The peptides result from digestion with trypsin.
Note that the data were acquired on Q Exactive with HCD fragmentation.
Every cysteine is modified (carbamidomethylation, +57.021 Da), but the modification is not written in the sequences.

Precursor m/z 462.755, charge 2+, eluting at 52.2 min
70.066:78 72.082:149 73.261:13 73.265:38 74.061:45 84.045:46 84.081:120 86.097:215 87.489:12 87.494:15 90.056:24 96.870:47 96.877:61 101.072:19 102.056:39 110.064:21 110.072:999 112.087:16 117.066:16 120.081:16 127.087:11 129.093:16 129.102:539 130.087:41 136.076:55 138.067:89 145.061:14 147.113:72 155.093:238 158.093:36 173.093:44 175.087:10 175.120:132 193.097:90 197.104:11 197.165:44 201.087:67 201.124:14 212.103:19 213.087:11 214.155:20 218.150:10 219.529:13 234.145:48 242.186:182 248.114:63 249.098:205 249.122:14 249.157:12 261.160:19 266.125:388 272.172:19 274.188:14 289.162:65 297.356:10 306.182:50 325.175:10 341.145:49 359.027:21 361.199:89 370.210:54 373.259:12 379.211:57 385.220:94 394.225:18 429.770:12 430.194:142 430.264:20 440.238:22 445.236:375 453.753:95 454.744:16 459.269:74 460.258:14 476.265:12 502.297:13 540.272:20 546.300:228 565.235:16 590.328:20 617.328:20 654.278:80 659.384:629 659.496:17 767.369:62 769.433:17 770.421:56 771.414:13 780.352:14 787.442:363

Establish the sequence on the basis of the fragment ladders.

The neutral mass of the precursor (m/z 462.755, 2+) is 923.495 Da.

y series | from C-terminus | start H2O + H+ (19.018):
y1 175.120: +156.102 = R
y? 289.162: +114.042 = possibly N, or G + G
y? 459.269: +170.107 = tentatively A + V, or G + L/I, order unknown
y? 546.300: +87.031 = S
y? 659.384: +113.084 = L/I
y? 787.442: +128.058 = Q
The whole peptide (MH+) lies 137.06 above the last y ion, matching H

Stepping through the b ions from the N-terminus, beginning from a proton (1.007):
b2 266.125: +265.118 = tentatively H + Q, order unknown
b3 379.211: +113.086 = L/I

Sequence with mass gaps: HQLS<gap 170.107><gap 114.042>R. I and L are not distinguished.

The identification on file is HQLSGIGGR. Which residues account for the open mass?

- GI: calculated 170.106, observed 170.107
- GG: calculated 114.043, observed 114.042
Total: 923.494 Da calculated, 923.495 Da from the precursor.

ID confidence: 99%
Fragment ions: imm(Q-NH3) at 84.045, imm(L/I) at 86.097, imm(Q) at 101.072, imm(H) at 110.072, imm(R-NH3) at 112.087, SG-CO internal at 117.066, SG internal at 145.061, y1-NH3+ at 158.093, y1+ at 175.120, LS internal at 201.124, b2-H2O+ at 248.114, b2-NH3+ at 249.098, b2+ at 266.125, y3+ at 289.162, b3-H2O+ at 361.199, b3+ at 379.211, y4-NH3+ at 385.220, y8++ at 394.225, p-H2O++ at 453.753, y5+ at 459.269, y6+ at 546.300, y7+ at 659.384, y8-H2O+ at 769.433, y8-NH3+ at 770.421, y8+ at 787.442